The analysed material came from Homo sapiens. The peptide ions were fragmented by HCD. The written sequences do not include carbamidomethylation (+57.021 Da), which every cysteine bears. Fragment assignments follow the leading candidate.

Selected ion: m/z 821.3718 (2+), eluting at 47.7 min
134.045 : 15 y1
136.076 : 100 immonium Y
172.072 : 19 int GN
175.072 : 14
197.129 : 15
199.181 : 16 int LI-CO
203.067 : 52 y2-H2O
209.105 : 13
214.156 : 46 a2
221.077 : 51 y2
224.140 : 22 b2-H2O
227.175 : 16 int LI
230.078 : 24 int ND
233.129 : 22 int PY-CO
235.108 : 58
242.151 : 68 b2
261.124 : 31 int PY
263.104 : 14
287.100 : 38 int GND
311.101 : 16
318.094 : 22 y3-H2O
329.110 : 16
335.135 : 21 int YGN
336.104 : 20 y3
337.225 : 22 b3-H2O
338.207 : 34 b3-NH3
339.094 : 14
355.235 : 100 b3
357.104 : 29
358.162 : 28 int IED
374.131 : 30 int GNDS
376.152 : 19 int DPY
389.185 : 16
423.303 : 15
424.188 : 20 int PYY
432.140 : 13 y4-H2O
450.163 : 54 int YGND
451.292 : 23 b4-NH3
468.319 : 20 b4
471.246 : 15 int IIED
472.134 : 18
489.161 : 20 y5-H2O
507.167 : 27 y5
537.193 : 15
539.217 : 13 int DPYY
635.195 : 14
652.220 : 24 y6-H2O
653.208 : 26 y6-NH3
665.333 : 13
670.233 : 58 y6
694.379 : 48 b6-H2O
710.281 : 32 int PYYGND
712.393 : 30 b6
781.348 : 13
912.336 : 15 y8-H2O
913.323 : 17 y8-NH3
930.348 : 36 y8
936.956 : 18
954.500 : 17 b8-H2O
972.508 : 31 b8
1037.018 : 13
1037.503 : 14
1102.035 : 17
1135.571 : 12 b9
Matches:
* QLIIEDPYYGNDSD, 99%
Mods: none | Chemical formula: C72H104N16O28 | Theoretical neutral mass: 1640.7206 Da | Explained intensity: 79% | From protein: Low molecular weight phosphotyrosine protein phosphatase (ACP1, P24666) | Protein positions: 125-138 | Measured neutral mass: 1640.729 Da | Order not fixed by the main ion series: Q1-L2, E5-D6, P7-Y8, G10-N11